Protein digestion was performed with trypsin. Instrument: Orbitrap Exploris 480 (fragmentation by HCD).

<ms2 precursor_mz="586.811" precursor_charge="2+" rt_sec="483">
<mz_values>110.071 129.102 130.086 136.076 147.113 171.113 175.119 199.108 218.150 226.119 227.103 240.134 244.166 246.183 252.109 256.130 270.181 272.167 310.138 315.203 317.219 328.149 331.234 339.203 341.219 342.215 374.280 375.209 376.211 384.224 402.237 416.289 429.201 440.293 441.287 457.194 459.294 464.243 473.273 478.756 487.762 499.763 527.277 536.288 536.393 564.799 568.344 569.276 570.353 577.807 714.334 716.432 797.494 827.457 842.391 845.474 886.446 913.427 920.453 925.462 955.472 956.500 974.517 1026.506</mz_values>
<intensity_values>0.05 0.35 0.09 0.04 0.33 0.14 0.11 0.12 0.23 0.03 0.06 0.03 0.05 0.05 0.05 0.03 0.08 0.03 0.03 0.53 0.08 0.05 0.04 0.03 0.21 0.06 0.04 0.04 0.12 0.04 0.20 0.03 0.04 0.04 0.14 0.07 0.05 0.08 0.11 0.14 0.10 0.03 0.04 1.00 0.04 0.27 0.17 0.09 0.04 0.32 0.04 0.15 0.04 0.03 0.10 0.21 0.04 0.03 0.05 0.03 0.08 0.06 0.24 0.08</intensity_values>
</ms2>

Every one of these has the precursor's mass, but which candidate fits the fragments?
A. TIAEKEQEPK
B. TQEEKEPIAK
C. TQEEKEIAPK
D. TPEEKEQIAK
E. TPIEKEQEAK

D, peptide TPEEKEQIAK. Per candidate, the matched b and y ions number 4 for A, 7 for B, 5 for C, 16 for D and 8 for E.

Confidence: 99%
Assigned peaks: y1-H2O at 129.102; y1-NH3 at 130.086; y1 at 147.113; a2 at 171.113; b2 at 199.108; y2 at 218.150; PE internal at 227.103; b3-H2O at 310.138; b3 at 328.149; y3 at 331.234; a4 at 429.201; b4 at 457.194; y4 at 459.294; y8-H2O²⁺ at 478.756; y8²⁺ at 487.762; y9²⁺ at 536.288; p-H2O²⁺ at 577.807; b6 at 714.334; y6 at 716.432; y7-H2O at 827.457; b7 at 842.391; y7 at 845.474; b8 at 955.472; y8-H2O at 956.500; y8 at 974.517; b9 at 1026.506